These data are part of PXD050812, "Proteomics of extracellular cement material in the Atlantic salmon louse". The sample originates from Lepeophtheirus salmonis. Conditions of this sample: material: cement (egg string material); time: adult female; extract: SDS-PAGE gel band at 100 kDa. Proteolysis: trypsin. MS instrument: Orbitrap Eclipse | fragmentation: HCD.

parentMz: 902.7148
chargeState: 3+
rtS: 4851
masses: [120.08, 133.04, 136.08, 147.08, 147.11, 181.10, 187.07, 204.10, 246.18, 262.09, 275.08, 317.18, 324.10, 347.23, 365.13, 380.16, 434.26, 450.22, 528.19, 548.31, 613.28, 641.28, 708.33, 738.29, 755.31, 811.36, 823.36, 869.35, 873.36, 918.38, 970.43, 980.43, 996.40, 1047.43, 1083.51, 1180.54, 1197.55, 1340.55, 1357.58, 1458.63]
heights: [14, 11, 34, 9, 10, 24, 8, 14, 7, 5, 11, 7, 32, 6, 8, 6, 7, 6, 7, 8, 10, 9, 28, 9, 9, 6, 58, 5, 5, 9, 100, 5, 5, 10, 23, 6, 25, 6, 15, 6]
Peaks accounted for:
  147.11 y1 +K
  246.18 y2 +V
  347.23 y3 +T
  434.26 y4 +S
  548.31 y5 +N
  708.33 y6 +C(cam)
  823.36 y7 +D
  970.43 y8 +F
  1083.51 y9 +L
  1197.55 y10 +N
  1357.58 y11 +C(cam)
  1458.63 y12 +T
  324.10 b2 +YC(cam)
  528.19 b4 +FG
  641.28 b5 +L
  755.31 b6 +N
  918.38 b7 +Y
  1047.43 b8 +E
  1180.54 y10-17
  1340.55 y11-17
  738.29 b6-17
  613.28 a5
  262.09 TC(cam) internal
  275.08 C(cam)N internal
  365.13 C(cam)FG internal
  120.08 immonium F
  133.04 immonium C(cam)
  136.08 immonium Y
Match: YC(cam)FGLNYESNTC(cam)NLFDC(cam)NSTVK - firm
Formula: C115H168N30O40S3; Theoretical neutral mass: 2705.1196 Da; Precursor error: +1.1 ppm; Intensity explained: 83%; Precursor neutral mass: 2705.123 Da